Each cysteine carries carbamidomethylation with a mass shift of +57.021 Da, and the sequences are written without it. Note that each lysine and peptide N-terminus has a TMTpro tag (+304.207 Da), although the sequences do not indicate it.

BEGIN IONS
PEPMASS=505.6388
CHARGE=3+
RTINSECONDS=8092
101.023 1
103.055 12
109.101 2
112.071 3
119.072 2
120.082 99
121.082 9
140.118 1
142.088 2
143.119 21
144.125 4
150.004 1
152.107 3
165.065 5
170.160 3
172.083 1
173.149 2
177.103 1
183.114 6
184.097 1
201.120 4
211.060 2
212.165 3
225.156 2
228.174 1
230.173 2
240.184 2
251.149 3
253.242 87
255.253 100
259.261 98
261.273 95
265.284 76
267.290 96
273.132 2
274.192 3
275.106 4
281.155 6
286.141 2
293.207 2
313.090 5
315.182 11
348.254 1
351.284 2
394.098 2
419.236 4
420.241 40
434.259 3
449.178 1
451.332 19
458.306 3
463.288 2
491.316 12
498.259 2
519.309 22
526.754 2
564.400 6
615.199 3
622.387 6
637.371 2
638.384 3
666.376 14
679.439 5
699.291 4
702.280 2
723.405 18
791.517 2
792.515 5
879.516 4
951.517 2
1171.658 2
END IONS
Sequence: DVFGLDLK
ID confidence: 0.99
Elemental formula: C58[13C]14H117N11[15N]4O19 | Monoisotopic mass: 1513.9001 Da | Precursor mass error: -3.7 ppm | Explained intensity: 24% | Bonds covered: 6 of 7 | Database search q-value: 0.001 | Residues the ladder does not order: L7-K8
Labelled peaks:
| m/z | ion |
|---|---|
| 120.082 | immonium F |
| 420.241 | b1 |
| 519.309 | b2 |
| 723.405 | b4 |
| 666.376 | b3 |
| 491.316 | a2 |
| 564.400 | y2 |
| 792.515 | y4 |
| 679.439 | y3 |
| 638.384 | a3 |
| 274.192 | y2-NH3^2 |
| 286.141 | int(GLD) |
| 951.517 | b6 |

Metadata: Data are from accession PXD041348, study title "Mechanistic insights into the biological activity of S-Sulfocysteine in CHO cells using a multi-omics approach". This one is from Cricetulus griseus. Conditions of this sample: run type: fraction series; strain: CHO-K1 GS; material: cells; extract: tryptic peptides, high pH reversed-phase fraction; fraction: fraction 3. Digestion of the proteins employed trypsin. The peptides were measured on timsTOF Pro.